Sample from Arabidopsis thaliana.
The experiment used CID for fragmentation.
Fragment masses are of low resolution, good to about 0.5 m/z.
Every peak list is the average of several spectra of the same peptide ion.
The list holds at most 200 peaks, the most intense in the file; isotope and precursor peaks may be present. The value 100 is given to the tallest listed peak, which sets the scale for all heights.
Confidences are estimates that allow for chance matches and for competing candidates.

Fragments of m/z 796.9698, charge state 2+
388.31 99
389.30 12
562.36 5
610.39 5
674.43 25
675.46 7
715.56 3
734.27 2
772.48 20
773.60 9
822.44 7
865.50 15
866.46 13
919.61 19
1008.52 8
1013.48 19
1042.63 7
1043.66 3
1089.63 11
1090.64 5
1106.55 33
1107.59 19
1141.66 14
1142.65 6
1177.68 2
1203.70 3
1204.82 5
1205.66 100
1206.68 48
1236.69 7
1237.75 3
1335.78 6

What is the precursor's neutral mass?
1591.925 Da, from (m/z − 1.00728) × 2.

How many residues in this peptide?
12 residues.

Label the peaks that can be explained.
388.31 y2 | 715.56 y5 | 772.48 y6 | 919.61 y7 | 1089.63 y9 | 1236.69 y10 | 1335.78 y11 | 674.43 b5 | 1106.55 b9 | 1205.66 b10 | 1177.68 a10 | 389.30 y2 iso1 | 675.46 b5 iso1 | 773.60 y6 iso1 | 1090.64 y9 iso1 | 1107.59 b9 iso1 | 1206.68 b10 iso1 | 1237.75 y10 iso1

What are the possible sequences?
[iTRAQ4plex]-IVM[Oxidation]GLFGEVVPK[iTRAQ4plex]
How sure: 0.99
Other contenders: none close

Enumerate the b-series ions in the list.
b5, b9 and b10.

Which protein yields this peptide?
Peptidyl-prolyl cis-trans isomerase CYP20-3, chloroplastic (CYP20-3, P34791), residues 111 to 122.